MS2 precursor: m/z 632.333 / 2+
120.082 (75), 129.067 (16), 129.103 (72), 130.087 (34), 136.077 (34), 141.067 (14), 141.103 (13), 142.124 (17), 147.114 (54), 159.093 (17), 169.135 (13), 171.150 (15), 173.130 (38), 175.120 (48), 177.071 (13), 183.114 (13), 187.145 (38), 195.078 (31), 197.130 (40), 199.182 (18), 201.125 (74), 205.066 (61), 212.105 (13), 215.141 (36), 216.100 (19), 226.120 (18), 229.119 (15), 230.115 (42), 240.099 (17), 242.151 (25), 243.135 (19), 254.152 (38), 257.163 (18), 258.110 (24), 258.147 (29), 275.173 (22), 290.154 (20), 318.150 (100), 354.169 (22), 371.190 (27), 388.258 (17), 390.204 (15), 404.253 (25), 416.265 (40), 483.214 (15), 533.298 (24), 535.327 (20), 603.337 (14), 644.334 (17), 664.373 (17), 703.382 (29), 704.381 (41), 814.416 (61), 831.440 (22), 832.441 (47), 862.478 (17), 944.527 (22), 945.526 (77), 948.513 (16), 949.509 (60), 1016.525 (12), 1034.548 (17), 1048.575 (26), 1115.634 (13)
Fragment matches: 147.114 = y1 +K; 275.173 = y2 +Q; 388.258 = y3 +L; 535.327 = y4 +F; 664.373 = y5 +E; 230.115 = b2 +TQ; 129.103 = y1-H2O; 130.087 = y1-NH3; 257.163 = y2-H2O; 258.147 = y2-NH3; 212.105 = b2-H2O; 120.082 = imm F
Sequences that fit:
- TQQEIEFLQK	0.99
Calculated monoisotopic mass: 1262.6507 Da
Explained intensity: 22%
From protein: Arf-GAP domain and FG repeat-containing protein 1 (AGFG1, P52594)

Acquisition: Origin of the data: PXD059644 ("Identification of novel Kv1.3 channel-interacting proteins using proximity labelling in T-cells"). The specimen is from Homo sapiens. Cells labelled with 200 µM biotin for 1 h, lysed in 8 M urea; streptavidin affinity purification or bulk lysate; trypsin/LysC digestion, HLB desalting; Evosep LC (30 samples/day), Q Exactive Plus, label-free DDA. Protein digestion was performed with trypsin. Charge deconvolution was applied to those fragments whose charge was readable.